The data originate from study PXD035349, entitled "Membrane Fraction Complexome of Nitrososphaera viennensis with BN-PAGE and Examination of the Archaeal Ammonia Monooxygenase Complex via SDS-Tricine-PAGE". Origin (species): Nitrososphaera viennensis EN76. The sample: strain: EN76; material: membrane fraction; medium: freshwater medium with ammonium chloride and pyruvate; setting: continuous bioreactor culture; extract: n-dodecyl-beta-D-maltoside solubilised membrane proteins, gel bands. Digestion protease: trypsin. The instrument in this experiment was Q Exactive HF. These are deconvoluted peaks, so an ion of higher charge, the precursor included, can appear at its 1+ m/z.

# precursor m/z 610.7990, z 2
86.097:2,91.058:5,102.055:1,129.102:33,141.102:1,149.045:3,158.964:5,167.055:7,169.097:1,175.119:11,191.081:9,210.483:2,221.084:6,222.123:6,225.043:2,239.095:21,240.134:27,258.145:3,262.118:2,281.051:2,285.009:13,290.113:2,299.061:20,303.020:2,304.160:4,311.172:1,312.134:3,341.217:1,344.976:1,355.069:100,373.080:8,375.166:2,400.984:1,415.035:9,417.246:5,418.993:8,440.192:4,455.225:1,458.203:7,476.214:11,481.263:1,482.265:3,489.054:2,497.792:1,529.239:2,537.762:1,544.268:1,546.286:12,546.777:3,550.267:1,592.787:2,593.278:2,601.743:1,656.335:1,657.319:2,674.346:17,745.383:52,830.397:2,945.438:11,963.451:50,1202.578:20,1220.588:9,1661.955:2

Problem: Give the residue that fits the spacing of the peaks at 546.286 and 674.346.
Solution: The gap amounts to 128.060; the matching residue is glutamine (Q) at residue mass 128.059.

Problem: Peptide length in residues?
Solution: Peptide length = 9 residues.

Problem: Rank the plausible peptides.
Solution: EKW[+31.9898]AQELER - 0.90

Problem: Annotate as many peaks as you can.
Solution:
175.119 → y1
304.160 → y2
417.246 → y3
546.286 → y4
674.346 → y5
745.383 → y6
963.451 → y7
258.145 → b2
476.214 → b3
656.335 → y5-H2O
657.319 → y5-NH3
945.438 → y7-H2O
537.762 → y8-NH3^2
240.134 → b2-H2O
458.203 → b3-H2O
529.239 → b4-H2O
102.055 → a1
1220.588 → precursor
86.097 → imm L/I

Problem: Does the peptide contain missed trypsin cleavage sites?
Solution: After K2; 1 in total.

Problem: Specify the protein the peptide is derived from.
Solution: Uncharacterized protein (NVIE_004540, A0A060HGB8), residues 57 to 65.

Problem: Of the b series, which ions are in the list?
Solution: b2 and b3.

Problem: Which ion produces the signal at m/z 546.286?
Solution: The signal at m/z 546.286 corresponds to y4, namely the last 4 residues (ELER), charge 1+.